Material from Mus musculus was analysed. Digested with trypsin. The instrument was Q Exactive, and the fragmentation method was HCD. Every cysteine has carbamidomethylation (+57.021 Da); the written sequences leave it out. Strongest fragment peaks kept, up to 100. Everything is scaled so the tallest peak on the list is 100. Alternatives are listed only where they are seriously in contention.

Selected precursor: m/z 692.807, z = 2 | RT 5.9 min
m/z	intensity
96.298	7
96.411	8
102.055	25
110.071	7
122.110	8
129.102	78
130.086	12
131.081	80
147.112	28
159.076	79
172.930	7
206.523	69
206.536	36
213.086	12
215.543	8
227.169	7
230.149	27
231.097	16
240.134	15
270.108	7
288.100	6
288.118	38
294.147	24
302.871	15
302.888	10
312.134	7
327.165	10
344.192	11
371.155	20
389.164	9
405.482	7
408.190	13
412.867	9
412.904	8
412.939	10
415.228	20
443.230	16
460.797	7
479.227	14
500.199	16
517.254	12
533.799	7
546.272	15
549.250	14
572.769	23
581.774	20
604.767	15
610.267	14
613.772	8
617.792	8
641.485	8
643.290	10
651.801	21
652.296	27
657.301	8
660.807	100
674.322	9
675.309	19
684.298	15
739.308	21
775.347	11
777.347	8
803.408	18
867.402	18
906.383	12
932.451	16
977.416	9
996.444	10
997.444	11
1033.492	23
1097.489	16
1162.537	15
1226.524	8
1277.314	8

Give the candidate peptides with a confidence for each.
SAETEKEMANM(ox)K
Confidence in the match: 0.99
Close rivals: none in contention

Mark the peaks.
660.807 (p-CH4SO++); 131.081 (a2); 159.076 (b2); 129.102 (y1-H2O); 288.118 (b3); 147.112 (y1); 230.149 (y2-CH4SO); 102.055 (Imm-E); 294.147 (y2); 1033.492 (y9-CH4SO); 739.308 (y6); 415.228 (y4-CH4SO); 371.155 (b4-H2O); 581.774 (y10-CH4SO++); 675.309 (y6-CH4SO); 803.408 (y7-CH4SO); 867.402 (y7); 500.199 (b5-H2O); 1097.489 (y9); 932.451 (y8-CH4SO); 546.272 (y5-CH4SO); 684.298 (p-NH3++); 604.767 (y10-H2O++); 1162.537 (y10-CH4SO); 610.267 (y5); 479.227 (y4); 549.250 (y9++); 408.190 (y3); 130.086 (y1-NH3); 906.383 (b8); 517.254 (y9-CH4SO++); 775.347 (b7); 344.192 (y3-CH4SO); 997.444 (y8 isotope); 996.444 (y8); 389.164 (b4); 977.416 (b9); 613.772 (y10++); 1226.524 (y10); 270.108 (b3-H2O)